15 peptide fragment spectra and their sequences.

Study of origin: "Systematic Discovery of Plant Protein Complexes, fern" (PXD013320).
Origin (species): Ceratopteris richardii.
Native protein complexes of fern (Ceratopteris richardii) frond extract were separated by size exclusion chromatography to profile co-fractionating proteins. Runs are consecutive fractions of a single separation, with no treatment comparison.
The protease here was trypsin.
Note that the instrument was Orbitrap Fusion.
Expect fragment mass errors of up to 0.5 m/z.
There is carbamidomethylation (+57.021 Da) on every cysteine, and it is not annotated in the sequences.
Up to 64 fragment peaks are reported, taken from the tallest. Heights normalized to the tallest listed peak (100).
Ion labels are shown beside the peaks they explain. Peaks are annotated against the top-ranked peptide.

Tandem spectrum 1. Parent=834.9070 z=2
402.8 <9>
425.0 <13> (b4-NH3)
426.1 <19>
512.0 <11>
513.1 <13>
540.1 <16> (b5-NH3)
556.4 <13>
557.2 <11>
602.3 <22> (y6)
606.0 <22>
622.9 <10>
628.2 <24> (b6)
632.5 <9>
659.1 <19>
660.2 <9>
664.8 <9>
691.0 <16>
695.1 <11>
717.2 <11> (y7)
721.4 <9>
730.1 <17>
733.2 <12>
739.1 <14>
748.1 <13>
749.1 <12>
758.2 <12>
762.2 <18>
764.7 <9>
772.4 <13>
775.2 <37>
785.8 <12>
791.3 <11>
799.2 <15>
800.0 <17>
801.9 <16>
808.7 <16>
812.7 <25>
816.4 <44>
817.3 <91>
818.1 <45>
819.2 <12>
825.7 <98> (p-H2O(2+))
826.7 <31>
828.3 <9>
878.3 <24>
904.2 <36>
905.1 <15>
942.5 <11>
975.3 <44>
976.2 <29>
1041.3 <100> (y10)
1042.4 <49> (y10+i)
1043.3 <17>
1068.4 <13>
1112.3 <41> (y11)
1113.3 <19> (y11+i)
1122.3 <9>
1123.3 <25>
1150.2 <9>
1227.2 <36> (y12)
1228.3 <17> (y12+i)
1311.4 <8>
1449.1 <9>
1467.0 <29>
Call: QAELDAPVQDPATGEK (good, 90%)
Elemental formula: C70H113N19O28; Precursor mass error: -0.5 ppm; Bonds covered: 5 of 15; Species: Ceratopteris richardii

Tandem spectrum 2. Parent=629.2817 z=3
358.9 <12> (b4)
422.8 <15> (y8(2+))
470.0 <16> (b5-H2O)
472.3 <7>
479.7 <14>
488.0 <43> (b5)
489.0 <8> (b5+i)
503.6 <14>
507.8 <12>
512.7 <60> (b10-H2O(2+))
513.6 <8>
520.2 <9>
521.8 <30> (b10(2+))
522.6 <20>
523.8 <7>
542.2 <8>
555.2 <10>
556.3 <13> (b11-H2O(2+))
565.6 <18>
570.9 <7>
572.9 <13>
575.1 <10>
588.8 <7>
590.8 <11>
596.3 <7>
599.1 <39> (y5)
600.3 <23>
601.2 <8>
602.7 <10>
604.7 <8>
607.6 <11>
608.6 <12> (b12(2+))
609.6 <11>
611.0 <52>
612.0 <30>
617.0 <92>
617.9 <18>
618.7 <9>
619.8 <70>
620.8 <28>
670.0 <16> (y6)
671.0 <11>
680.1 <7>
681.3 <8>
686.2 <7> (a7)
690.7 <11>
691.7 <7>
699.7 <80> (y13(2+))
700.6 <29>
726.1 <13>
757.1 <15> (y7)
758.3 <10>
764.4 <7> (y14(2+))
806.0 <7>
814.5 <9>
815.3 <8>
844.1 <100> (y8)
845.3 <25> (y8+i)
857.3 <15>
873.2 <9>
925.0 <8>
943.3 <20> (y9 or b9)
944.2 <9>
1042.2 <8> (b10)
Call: GAETEPEQTVSSAYDSSK (firm, 99%)
Elemental formula: C77H120N20O35; Precursor mass error: +0.4 ppm; Bonds covered: 6 of 17; Species: Ceratopteris richardii

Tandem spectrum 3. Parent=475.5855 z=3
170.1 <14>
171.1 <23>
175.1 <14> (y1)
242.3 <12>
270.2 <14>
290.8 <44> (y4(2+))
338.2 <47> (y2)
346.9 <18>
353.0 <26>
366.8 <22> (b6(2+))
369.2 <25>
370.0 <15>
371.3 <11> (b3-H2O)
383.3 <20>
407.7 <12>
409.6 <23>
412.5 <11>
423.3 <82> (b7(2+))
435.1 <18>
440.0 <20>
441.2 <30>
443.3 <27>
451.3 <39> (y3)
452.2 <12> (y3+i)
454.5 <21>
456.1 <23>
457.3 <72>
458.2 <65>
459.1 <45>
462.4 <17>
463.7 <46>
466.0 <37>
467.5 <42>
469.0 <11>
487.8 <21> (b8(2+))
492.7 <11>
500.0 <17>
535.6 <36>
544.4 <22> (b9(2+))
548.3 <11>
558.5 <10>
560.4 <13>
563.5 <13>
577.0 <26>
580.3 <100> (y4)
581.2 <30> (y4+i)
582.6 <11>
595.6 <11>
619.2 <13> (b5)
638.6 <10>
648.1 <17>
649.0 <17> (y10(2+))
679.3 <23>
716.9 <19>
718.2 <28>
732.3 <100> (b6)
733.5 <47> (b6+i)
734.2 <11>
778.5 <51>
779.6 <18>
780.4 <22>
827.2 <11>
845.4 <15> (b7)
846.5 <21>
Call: KPYDDLLELYR (firm, 99%)
Elemental formula: C66H101N15O20; Precursor mass error: -0.0 ppm; Bonds covered: 7 of 10; Species: Ceratopteris richardii

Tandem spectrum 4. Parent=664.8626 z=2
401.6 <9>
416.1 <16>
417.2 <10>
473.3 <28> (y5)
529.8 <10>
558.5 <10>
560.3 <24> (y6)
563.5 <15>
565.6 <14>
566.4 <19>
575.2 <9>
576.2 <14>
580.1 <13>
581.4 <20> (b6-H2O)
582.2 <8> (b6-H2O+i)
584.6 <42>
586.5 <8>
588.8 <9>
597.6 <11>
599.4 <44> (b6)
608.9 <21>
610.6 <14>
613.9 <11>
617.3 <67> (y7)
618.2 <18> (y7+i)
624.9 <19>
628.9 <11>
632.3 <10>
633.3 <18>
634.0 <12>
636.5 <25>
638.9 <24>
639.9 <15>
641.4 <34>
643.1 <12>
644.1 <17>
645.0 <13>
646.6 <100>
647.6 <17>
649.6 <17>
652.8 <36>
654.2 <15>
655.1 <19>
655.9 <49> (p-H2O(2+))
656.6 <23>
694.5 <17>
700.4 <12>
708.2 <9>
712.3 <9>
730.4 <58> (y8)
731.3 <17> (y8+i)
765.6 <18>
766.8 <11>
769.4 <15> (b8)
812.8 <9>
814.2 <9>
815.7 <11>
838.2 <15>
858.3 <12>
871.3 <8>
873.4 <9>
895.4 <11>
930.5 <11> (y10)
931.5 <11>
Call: VDLATVIGSGPSGR (good, 90%)
Elemental formula: C56H97N17O20; Precursor mass error: +0.8 ppm; Bonds covered: 5 of 13; Species: Ceratopteris richardii

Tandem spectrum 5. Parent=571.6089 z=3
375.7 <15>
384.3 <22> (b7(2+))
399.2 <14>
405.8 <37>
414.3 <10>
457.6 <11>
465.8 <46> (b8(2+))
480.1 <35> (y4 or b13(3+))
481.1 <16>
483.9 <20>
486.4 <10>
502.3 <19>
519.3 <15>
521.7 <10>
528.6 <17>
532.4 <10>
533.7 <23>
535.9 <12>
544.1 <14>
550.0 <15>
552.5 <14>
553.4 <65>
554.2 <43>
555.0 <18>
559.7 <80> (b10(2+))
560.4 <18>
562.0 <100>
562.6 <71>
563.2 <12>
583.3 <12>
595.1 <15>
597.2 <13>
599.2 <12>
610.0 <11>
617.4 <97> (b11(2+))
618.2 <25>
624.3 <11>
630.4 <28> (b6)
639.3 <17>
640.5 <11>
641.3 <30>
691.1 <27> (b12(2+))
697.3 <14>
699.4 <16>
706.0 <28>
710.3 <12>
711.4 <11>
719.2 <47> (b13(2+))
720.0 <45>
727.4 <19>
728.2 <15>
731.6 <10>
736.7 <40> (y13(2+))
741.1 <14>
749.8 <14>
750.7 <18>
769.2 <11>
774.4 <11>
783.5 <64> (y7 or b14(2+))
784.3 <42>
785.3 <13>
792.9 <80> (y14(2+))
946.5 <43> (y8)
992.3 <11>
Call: KLESTAHYSTDFGKE (firm, 99%)
Elemental formula: C75H113N19O27; Precursor mass error: -0.3 ppm; Bonds covered: 9 of 14; Species: Ceratopteris richardii

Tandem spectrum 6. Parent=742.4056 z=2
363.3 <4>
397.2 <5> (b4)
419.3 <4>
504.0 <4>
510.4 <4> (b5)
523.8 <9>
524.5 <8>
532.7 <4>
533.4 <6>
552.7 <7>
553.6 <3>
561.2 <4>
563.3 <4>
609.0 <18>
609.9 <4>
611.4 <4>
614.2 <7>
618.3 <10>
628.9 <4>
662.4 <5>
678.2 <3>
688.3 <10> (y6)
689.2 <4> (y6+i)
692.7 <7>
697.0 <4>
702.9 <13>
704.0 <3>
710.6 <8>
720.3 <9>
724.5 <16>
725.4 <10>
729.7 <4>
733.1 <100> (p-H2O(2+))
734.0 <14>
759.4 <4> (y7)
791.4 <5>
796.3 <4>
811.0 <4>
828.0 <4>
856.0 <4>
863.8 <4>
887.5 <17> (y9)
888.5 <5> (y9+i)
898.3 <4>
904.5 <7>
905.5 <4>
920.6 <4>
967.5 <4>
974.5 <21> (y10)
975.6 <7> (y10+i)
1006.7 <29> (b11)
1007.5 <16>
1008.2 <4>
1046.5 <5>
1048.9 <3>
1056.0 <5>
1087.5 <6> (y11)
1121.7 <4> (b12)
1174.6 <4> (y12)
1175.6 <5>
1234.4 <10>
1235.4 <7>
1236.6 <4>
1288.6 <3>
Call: VPLSISGAAPLDSEK (firm, 99%)
Elemental formula: C65H110N16O23; Precursor mass error: +2.5 ppm; Bonds covered: 8 of 14; Species: Ceratopteris richardii

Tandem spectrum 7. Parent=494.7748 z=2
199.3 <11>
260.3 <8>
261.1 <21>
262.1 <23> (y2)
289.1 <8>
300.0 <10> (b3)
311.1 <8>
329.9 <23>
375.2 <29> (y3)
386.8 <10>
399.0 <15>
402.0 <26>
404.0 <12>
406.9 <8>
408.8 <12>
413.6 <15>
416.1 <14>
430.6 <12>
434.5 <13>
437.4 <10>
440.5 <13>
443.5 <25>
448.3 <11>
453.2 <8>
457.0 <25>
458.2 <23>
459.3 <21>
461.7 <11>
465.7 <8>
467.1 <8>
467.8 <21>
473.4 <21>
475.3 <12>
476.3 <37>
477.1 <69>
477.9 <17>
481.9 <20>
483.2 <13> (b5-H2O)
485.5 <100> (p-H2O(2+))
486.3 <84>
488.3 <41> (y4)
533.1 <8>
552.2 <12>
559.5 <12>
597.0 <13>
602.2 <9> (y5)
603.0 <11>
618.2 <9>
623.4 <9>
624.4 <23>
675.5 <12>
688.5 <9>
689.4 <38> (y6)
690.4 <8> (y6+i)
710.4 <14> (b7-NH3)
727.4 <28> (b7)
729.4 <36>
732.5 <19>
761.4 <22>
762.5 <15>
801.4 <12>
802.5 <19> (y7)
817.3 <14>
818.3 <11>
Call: ADISNILSR (firm, 99%)
Elemental formula: C41H73N13O15; Precursor mass error: +0.1 ppm; Bonds covered: 6 of 8; Species: Ceratopteris richardii

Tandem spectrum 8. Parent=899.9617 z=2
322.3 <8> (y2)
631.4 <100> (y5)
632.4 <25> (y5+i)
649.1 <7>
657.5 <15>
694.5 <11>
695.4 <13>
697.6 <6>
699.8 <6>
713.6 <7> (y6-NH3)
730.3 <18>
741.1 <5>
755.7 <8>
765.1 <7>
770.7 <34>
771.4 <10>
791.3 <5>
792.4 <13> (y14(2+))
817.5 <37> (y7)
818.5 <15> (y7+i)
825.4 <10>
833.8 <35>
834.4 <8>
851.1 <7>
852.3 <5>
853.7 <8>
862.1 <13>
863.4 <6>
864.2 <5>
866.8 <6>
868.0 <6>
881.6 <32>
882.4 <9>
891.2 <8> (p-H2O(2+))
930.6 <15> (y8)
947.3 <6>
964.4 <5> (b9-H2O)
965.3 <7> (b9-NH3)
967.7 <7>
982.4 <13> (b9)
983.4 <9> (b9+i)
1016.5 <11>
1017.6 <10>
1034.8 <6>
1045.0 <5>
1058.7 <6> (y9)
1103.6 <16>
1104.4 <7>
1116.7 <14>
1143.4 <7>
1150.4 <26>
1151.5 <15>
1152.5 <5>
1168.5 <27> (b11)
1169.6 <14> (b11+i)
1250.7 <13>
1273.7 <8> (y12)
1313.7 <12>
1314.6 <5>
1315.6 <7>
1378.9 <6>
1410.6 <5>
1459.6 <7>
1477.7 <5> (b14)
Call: TNYM(ox)SAGQISVPIVFR (firm, 99%)
Elemental formula: C80H127N21O24S; Precursor mass error: +0.3 ppm; Bonds covered: 7 of 15; Species: Ceratopteris richardii

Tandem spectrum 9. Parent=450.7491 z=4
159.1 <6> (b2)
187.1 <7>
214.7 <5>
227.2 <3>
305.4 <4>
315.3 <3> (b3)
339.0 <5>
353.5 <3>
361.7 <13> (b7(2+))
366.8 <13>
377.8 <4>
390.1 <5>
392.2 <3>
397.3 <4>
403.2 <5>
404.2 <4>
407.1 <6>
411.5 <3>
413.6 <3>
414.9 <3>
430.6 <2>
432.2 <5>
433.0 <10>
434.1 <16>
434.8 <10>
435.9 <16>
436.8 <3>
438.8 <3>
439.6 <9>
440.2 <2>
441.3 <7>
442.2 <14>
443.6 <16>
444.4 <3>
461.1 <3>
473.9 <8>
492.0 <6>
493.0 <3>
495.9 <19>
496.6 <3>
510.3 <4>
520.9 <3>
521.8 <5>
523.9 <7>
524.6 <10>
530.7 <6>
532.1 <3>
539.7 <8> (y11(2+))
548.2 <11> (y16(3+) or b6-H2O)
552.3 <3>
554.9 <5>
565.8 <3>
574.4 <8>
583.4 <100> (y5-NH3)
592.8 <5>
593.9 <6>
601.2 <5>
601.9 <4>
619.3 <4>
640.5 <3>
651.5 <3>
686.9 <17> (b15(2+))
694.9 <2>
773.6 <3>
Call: SARPPGRPLGGPGGDRPR (firm, 99%)
Elemental formula: C75H126N30O22; Precursor mass error: +0.6 ppm; Bonds covered: 4 of 17; Species: Ceratopteris richardii

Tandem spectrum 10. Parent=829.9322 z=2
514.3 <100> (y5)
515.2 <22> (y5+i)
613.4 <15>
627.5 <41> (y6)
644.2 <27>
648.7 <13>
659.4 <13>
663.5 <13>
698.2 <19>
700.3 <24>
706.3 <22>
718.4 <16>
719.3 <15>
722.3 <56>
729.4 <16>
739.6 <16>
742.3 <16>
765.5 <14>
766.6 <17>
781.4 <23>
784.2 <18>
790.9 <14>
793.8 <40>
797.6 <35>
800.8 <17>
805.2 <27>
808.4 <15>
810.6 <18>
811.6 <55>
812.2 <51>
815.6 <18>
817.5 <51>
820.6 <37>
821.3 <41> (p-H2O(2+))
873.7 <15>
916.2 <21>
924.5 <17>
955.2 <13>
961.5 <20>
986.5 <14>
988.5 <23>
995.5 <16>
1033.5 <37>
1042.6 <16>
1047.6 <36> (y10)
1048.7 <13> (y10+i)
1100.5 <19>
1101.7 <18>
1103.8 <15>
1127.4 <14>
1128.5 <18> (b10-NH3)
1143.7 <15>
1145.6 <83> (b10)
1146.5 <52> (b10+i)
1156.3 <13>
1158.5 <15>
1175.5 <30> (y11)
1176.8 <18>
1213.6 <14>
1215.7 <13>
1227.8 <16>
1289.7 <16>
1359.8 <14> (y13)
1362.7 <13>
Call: WLALQAM(ox)SDIPGNVK (good, 90%)
Elemental formula: C74H119N19O22S; Precursor mass error: +0.0 ppm; Bonds covered: 5 of 14

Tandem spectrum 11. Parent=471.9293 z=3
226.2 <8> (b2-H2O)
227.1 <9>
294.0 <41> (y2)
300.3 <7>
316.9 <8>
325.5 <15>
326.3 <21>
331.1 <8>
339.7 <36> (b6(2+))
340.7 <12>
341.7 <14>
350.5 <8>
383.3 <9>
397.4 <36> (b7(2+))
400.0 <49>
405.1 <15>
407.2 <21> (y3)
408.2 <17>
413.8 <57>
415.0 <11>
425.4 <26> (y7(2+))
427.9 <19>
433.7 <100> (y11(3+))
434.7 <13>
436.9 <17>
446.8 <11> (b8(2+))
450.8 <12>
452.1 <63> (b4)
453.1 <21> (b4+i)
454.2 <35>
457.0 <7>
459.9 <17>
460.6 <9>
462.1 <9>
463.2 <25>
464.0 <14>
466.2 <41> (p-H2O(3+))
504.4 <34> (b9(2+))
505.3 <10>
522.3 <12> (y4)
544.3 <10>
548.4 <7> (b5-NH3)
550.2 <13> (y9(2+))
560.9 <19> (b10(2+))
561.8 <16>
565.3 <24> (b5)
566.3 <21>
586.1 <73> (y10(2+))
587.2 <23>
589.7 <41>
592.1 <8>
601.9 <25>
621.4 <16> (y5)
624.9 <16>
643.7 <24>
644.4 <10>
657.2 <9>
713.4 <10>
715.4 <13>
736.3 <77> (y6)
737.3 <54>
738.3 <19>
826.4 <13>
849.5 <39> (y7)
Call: DKAHLIDVDIFK (firm, 99%)
Elemental formula: C65H104N16O19; Precursor mass error: -0.2 ppm; Bonds covered: 10 of 11; Species: Ceratopteris richardii

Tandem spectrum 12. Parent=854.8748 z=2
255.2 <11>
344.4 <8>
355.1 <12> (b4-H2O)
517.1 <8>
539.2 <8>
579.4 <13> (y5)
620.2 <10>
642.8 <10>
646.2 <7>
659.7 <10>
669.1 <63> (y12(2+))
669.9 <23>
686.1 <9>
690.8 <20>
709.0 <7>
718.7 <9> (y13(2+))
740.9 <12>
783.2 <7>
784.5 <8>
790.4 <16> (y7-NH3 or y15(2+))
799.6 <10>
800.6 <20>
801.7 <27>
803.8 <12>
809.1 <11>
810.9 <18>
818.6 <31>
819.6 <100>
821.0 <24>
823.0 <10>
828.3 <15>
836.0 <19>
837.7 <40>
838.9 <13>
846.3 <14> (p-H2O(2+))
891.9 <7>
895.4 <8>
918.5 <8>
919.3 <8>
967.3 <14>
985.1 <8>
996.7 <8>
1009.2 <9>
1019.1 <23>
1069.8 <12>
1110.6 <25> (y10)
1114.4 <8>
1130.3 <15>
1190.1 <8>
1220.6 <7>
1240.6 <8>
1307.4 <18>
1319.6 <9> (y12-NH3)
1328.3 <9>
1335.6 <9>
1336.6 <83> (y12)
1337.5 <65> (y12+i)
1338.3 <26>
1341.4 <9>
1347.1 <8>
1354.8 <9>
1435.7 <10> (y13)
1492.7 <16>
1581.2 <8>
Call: EGSVPESTDLDTEDSK (good, 90%)
Elemental formula: C68H109N17O34; Precursor mass error: +1.6 ppm; Bonds covered: 4 of 15; Species: Ceratopteris richardii

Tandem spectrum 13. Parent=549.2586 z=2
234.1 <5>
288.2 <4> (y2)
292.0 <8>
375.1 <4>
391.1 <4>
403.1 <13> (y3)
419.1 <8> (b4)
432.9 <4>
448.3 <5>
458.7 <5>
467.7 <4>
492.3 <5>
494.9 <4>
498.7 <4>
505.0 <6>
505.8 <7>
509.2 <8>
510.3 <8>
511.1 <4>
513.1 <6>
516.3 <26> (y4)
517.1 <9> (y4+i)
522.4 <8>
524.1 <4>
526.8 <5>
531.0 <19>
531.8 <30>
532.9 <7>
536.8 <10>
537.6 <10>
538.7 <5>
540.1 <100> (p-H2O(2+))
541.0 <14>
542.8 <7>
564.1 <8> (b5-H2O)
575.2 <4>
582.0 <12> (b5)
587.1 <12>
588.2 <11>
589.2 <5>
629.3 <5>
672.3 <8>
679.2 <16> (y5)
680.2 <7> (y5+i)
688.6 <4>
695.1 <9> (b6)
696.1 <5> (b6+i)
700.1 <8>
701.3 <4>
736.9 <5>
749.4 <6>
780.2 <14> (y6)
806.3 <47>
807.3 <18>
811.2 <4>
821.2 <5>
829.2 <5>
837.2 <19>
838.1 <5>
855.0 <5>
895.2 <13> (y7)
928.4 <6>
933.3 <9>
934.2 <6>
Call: DSDTYLDLR (firm, 99%)
Elemental formula: C46H72N12O19; Precursor mass error: -0.9 ppm; Bonds covered: 6 of 8; Species: Ceratopteris richardii

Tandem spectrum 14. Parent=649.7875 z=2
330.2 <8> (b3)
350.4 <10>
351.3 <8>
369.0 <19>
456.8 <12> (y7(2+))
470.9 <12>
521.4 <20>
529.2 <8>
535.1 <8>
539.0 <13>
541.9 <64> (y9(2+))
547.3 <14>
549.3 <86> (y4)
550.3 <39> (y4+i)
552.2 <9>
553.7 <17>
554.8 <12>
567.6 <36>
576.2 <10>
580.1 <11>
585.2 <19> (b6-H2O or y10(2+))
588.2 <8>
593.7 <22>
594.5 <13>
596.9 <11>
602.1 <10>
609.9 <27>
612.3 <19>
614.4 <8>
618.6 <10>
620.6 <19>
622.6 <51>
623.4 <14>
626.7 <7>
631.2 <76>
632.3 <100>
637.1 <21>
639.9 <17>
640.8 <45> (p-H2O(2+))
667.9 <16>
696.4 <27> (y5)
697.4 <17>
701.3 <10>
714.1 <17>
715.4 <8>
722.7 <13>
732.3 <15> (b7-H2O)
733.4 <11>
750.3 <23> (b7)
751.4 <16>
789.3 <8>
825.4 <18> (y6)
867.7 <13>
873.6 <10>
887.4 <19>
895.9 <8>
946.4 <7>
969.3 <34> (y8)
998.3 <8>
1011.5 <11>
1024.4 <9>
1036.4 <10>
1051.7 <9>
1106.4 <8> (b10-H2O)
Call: ESLGSEM(ox)PYNR (firm, 99%)
Elemental formula: C53H83N15O21S; Precursor mass error: -0.3 ppm; Bonds covered: 6 of 10; Species: Ceratopteris richardii

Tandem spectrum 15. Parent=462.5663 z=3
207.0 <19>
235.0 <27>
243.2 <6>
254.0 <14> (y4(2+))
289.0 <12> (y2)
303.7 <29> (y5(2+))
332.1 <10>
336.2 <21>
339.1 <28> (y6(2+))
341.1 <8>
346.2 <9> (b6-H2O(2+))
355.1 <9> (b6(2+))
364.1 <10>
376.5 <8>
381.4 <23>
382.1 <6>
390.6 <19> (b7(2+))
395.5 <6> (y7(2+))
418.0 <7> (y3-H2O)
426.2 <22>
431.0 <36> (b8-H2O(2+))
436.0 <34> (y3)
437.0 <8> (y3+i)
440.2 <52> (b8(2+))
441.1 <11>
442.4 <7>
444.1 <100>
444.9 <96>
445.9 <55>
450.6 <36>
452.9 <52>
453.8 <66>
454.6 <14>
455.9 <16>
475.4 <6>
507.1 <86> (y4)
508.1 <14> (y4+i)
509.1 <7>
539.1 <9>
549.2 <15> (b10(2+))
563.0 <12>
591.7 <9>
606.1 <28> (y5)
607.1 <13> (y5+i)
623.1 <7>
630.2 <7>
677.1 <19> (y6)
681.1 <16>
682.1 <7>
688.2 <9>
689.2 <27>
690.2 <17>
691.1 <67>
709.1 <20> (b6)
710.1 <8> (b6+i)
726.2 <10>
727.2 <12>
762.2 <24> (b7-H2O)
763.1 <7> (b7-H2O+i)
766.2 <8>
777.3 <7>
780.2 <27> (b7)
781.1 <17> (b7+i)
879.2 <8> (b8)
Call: ETHEVIAVAM(ox)NR (firm, 99%)
Elemental formula: C57H96N18O20S; Precursor mass error: +0.1 ppm; Bonds covered: 6 of 11; Species: Ceratopteris richardii